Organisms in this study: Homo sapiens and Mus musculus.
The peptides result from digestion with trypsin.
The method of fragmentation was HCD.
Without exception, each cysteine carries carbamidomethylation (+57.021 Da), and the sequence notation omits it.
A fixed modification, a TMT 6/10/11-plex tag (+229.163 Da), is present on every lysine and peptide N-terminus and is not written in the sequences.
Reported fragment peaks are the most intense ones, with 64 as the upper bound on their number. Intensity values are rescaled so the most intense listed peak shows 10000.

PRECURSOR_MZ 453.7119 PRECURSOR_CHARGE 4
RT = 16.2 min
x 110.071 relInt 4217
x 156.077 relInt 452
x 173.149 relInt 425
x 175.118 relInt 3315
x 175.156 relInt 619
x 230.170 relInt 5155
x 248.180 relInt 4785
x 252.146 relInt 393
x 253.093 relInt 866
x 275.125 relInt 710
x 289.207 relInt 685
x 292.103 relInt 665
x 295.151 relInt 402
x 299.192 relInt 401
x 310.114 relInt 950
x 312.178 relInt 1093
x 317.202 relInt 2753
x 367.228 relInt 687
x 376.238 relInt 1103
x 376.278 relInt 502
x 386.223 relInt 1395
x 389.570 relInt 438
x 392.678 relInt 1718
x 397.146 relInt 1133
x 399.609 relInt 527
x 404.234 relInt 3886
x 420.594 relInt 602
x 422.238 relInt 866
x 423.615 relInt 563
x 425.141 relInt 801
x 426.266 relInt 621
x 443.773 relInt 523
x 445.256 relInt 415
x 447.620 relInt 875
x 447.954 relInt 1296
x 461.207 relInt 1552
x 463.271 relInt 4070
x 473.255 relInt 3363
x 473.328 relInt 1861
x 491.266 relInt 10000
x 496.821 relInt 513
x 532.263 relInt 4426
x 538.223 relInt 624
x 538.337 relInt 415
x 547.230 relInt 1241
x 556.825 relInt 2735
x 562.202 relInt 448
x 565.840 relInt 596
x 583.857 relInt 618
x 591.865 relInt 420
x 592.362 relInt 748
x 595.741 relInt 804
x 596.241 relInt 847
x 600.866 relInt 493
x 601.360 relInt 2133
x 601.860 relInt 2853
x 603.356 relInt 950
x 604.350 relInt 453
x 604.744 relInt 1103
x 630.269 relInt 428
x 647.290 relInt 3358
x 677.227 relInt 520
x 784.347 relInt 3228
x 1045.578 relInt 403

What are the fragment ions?
175.118	y1
312.178	y2
532.263	y4
647.290	y5
784.347	y6
392.678	y6 2+
461.207	y7 2+
547.230	y9 2+
604.744	y10 2+
317.202	b1
404.234	b2
491.266	b3
604.350	b4
295.151	y2-NH3
538.223	y9-H2O 2+
595.741	y10-H2O 2+
386.223	b2-H2O
473.255	b3-H2O
289.207	a1
376.238	a2
463.271	a3
253.093	DH internal
275.125	HH internal
310.114	GDH internal
425.141	DGDH internal
110.071	immonium H
230.170	intact tag
596.241	y10-H2O 2+ isotope

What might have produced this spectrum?
SSSLDGDHHDGYHR
ID confidence: 99%

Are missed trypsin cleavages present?
It has none.